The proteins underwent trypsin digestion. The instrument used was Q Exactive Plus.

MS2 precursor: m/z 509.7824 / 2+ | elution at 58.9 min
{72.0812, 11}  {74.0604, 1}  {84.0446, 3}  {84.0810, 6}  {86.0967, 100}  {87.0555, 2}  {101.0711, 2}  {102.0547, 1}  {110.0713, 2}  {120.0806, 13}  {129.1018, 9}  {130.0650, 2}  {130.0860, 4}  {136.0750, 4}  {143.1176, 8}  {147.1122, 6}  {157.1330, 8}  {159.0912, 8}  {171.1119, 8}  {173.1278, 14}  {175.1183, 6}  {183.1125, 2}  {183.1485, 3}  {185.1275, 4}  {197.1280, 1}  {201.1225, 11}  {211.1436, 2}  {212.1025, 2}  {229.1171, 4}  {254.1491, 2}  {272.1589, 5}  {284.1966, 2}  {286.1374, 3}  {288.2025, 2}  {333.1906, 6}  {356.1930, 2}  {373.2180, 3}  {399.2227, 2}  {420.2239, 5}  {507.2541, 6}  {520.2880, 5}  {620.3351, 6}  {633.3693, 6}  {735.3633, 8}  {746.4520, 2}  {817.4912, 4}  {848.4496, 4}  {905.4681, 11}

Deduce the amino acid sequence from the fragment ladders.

Precursor record: m/z 509.7824 | charge 2+ | neutral mass 1017.550 Da.

y ions, from the C-terminus, starting at water plus a proton (19.018):
y1 147.1122: +128.0944 = K
y2 333.1906: +186.0784 = W
y3 420.2239: +87.0333 = S
y4 507.2541: +87.0302 = S
y5 620.3351: +113.0810 = L/I
y6 735.3633: +115.0282 = D
y7 848.4496: +113.0863 = L/I
y8 905.4681: +57.0185 = G
Subtracting the last y ion from MH+: 113.09 = L/I

We read the b series from the N-terminus, starting from a proton (1.007):
b2 171.1119: +170.1046 = tentatively A + V, or G + L/I, order unknown
b3 284.1966: +113.0847 = L/I
b4 399.2227: +115.0261 = D

Spectrum assigned to LGLDLSSWK (calc. 1017.549 Da). These steps cannot tell L from I.

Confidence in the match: very high
Matched peaks:
  84.0810 imm K-NH3
  86.0967 imm L/I
  129.1018 y1-H2O+
  130.0860 y1-NH3+
  143.1176 a2+
  147.1122 y1+
  159.0912 imm W
  171.1119 b2+
  229.1171 internal LD
  284.1966 b3+
  286.1374 internal GLD
  333.1906 y2+
  399.2227 b4+
  420.2239 y3+
  507.2541 y4+
  620.3351 y5+
  735.3633 y6+
  848.4496 y7+
  905.4681 y8+
Probable co-eluting peptide: SLALLFPTR/2 at m/z 509.31, with y1+ 175.1183, b2+ 201.1225, b3+ 272.1589, y3+ 373.2180, y4+ 520.2880, y5+ 633.3693, y6+ 746.4520, y7+ 817.4912